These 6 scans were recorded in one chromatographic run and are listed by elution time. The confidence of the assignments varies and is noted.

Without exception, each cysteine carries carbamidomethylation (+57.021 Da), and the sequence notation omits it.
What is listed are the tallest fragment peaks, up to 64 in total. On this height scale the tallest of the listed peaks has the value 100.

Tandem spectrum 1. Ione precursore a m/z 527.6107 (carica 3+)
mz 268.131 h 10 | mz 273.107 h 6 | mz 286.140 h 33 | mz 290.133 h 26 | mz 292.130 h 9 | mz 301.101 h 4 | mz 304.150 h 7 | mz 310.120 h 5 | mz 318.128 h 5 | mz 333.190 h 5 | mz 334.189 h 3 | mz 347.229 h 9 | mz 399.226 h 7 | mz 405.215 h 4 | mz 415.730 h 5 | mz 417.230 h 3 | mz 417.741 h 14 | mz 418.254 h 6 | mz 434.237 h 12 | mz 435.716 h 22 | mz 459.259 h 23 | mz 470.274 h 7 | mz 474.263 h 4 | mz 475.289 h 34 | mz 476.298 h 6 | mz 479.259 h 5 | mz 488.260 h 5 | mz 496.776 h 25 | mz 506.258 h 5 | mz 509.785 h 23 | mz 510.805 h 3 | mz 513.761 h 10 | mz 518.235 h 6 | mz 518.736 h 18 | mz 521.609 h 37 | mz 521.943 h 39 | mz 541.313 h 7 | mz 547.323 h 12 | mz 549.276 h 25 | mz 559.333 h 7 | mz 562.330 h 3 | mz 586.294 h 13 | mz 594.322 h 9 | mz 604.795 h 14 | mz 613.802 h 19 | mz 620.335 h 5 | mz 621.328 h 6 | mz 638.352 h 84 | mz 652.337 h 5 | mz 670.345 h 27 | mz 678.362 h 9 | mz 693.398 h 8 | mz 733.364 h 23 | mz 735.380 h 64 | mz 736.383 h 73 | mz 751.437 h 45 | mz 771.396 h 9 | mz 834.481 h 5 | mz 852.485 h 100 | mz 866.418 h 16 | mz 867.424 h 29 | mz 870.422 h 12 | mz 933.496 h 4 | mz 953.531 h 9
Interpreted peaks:
  415.730 b(8)-H2O^2
  435.716 y(7)^2
  513.761 y(9)^2
  521.609 precursor-H2O^3
  521.943 precursor-NH3^3
  549.276 y(10)^2
  586.294 y(5)
  594.322 b(6)-H2O
  604.795 y(11)-H2O^2
  613.802 y(11)^2
  670.345 y(12)^2
  693.398 b(7)-H2O
  733.364 y(6)
  870.422 y(7)
Assignment: QLLEAGVHFGH(+15.99)QTK [0.50]

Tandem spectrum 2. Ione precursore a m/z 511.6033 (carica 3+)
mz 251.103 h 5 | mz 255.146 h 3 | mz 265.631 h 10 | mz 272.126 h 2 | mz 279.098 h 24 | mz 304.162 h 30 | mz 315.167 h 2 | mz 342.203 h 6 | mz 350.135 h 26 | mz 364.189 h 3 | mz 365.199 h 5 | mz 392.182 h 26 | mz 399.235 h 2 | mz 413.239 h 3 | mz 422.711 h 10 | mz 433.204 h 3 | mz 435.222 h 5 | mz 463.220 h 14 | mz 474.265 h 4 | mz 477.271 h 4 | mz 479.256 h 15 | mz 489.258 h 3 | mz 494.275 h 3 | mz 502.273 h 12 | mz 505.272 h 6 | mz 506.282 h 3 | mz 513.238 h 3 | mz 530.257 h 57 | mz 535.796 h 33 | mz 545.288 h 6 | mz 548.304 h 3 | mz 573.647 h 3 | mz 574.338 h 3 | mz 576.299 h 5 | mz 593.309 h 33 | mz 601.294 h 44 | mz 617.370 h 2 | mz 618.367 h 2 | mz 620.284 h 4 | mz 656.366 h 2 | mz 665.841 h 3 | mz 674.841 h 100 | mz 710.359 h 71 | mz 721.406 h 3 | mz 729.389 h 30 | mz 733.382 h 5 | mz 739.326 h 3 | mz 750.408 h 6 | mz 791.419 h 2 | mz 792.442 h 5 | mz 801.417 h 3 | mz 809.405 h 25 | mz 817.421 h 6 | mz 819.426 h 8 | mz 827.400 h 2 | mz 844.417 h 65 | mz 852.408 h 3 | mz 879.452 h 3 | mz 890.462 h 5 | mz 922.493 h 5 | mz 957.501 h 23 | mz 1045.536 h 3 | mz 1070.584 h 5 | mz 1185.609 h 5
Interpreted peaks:
  251.103 int YD-CO
  265.631 y(4)^2
  279.098 int YD
  304.162 y(2)
  315.167 int DKA
  342.203 int DLI
  350.135 int AYD
  365.199 y(6)^2
  392.182 int YDL
  422.711 y(7)^2
  433.204 y(3)
  435.222 a(4)
  463.220 b(4)
  479.256 y(8)^2
  502.273 b(9)^2
  530.257 y(4)
  535.796 y(9)^2
  548.304 a(5)
  576.299 b(5)
  593.309 y(10)^2
  601.294 y(5)
  665.841 y(11)-H2O^2
  674.841 y(11)^2
  710.359 y(12)^2
  729.389 y(6)
  844.417 y(7)
  957.501 y(8)
  1070.584 y(9)
  1185.609 y(10)
Assignment: LAYDLIDKAPEER [0.99]
Precursor mass error: -0.1 ppm

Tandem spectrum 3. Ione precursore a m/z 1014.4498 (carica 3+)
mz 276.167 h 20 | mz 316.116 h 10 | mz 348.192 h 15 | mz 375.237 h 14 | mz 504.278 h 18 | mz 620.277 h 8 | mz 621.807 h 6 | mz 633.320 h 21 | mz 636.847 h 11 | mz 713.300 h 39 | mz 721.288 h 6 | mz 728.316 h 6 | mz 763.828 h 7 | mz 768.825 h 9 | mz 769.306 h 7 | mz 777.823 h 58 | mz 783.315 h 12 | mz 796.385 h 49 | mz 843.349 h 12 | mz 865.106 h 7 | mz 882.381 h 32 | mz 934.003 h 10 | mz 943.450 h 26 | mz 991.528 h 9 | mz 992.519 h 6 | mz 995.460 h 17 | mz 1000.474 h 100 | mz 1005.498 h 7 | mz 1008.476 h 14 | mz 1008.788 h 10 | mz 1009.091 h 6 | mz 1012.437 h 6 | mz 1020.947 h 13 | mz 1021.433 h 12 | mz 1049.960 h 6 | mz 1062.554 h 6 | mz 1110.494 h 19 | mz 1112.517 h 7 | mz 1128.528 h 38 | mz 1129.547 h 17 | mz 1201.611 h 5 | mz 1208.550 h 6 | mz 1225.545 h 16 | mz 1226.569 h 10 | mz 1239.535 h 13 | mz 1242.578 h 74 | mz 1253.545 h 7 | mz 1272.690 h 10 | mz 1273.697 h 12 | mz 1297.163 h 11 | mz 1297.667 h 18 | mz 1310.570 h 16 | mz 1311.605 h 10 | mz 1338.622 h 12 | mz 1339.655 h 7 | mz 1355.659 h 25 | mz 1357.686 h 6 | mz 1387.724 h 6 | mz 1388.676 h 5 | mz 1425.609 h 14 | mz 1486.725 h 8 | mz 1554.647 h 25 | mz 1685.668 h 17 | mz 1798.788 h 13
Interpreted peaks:
  276.167 y(2)
  316.116 int DEA
  375.237 y(3)
  504.278 y(4)
  620.277 b(11)^2
  633.320 y(5)
  713.300 b(13)^2
  768.825 b(14)-H2O^2
  777.823 b(14)^2
  783.315 b(7)
  796.385 y(6)
  843.349 b(15)^2
  882.381 b(8)
  943.450 y(7)
  995.460 b(9)
  1000.474 y(8)
  1012.437 b(18)-NH3^2
  1020.947 b(18)^2
  1110.494 b(10)
  1128.528 y(9)
  1225.545 y(10)-NH3
  1239.535 b(11)
  1242.578 y(10)
  1310.570 b(12)
  1338.622 y(11)-NH3
  1355.659 y(11)
  1425.609 b(13)
  1486.725 y(12)
  1554.647 b(14)
  1685.668 b(15)
  1798.788 b(16)
Assignment: LDACDHAVLDEADEMLNQGFYEEVTR as its M+1 isotope [0.99]
From protein: ATP-dependent helicase, DEAD/DEAH-box family (dedA, Q1D015)

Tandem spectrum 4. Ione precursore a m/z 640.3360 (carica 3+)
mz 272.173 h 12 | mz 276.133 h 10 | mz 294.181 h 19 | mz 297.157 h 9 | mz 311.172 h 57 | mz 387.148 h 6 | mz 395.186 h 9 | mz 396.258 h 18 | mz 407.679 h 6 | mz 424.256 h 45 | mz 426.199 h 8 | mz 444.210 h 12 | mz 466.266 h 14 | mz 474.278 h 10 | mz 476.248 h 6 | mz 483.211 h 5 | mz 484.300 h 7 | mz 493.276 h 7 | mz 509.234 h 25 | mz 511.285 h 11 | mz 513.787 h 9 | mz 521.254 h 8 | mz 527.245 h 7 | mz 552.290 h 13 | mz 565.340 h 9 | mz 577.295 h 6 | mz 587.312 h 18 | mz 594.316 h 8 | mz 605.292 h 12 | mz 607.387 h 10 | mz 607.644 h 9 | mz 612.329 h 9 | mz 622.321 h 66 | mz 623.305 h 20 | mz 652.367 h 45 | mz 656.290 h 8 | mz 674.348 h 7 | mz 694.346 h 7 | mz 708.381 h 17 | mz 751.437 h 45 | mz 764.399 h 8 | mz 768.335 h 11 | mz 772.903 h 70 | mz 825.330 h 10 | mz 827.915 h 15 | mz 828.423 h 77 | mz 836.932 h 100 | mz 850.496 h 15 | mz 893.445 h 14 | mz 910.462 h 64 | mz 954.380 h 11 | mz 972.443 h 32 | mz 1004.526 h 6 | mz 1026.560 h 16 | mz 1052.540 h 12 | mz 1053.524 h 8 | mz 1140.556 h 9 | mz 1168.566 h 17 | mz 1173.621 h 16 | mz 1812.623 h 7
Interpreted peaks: none made
Assignment: not identified

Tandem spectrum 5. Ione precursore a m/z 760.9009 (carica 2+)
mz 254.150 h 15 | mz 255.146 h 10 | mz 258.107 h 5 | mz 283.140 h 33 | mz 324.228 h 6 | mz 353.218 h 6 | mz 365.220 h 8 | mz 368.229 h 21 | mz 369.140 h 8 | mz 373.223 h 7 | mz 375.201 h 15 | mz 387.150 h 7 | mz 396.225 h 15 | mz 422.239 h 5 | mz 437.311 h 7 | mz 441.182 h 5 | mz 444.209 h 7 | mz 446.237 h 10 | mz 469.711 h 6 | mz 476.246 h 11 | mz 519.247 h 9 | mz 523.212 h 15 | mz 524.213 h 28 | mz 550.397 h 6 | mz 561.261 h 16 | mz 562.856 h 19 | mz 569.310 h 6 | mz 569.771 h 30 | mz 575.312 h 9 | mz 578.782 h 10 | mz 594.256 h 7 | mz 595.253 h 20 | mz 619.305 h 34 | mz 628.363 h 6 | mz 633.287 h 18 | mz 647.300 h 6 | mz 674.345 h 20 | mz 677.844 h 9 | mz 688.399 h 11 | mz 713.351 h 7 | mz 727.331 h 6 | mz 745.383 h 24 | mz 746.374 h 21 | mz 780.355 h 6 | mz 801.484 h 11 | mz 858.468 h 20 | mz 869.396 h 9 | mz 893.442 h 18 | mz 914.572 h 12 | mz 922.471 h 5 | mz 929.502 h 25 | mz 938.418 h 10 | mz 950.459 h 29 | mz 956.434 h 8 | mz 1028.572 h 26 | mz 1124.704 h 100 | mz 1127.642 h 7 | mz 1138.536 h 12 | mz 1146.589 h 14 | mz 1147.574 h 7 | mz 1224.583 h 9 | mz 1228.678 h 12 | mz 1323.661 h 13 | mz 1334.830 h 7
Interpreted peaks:
  375.201 b(3)
  628.363 y(7)
  633.287 b(5)
  746.374 b(6)
  893.442 b(7)
  922.471 a(8)
  950.459 b(8)
  1146.589 b(10)
Assignment: VFQEEIFGPVVSVA [0.80]

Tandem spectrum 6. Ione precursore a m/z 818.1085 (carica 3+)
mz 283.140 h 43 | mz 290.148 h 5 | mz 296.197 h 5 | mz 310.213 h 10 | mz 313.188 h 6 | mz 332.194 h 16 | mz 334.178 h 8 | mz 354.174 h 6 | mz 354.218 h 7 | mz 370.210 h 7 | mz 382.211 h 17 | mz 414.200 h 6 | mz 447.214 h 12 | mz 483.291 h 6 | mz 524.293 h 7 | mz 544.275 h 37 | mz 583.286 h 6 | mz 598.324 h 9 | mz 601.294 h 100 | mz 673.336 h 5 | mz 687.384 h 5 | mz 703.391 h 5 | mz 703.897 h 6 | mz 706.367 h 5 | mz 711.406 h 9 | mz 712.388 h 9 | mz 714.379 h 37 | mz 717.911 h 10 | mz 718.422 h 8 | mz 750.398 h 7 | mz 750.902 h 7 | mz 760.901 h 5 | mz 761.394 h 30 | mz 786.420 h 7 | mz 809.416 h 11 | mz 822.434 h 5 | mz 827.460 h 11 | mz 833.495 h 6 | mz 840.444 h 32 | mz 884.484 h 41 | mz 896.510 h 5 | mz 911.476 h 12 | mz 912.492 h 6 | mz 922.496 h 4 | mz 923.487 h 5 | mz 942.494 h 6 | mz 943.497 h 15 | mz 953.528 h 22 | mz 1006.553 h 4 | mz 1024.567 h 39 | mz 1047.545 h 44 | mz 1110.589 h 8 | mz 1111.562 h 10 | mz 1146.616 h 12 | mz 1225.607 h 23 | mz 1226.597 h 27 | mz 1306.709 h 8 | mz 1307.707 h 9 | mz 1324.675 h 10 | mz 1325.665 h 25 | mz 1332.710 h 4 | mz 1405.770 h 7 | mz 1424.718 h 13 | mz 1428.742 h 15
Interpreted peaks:
  283.140 int PGQ
  313.188 b(3)
  332.194 y(4)
  334.178 int YGL
  354.174 int APGQ
  370.210 b(4)
  382.211 int PGQV
  414.200 int QGLD
  447.214 y(5)
  483.291 b(5)
  544.275 y(6)
  598.324 b(6)
  601.294 y(7)
  706.367 y(15)-NH3^2
  711.406 b(7)
  714.379 y(8)
  750.398 y(16)^2
  750.902 y(16)^2 13C
  822.434 b(8)-H2O
  827.460 y(9)
  840.444 b(8)
  884.484 y(10)
  953.528 b(9)
  1006.553 b(10)-H2O
  1024.567 b(10)
  1047.545 y(11)
  1146.616 y(12)
  1306.709 b(13)
  1307.707 b(13) 13C
  1405.770 b(14)
  1428.742 y(15)
Assignment: ALQGLDLEIAPGQVYGLLGPN(+0.98)GAGK [0.98]
Precursor mass error: +1.1 ppm
From protein: PilH (pilH, O30385)

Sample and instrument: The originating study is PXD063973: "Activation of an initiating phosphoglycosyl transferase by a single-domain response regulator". The specimen is from Myxococcus xanthus DK 1622. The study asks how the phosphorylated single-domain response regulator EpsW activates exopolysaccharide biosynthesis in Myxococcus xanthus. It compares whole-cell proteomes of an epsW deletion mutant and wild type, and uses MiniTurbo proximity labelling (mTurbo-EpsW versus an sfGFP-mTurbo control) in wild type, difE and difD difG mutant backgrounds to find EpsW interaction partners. Experimental condition: strain: DK1622 background; material: cells. The enzyme used for digestion was trypsin. For these measurements the instrument was Orbitrap Exploris 480 and fragmentation was done by HCD.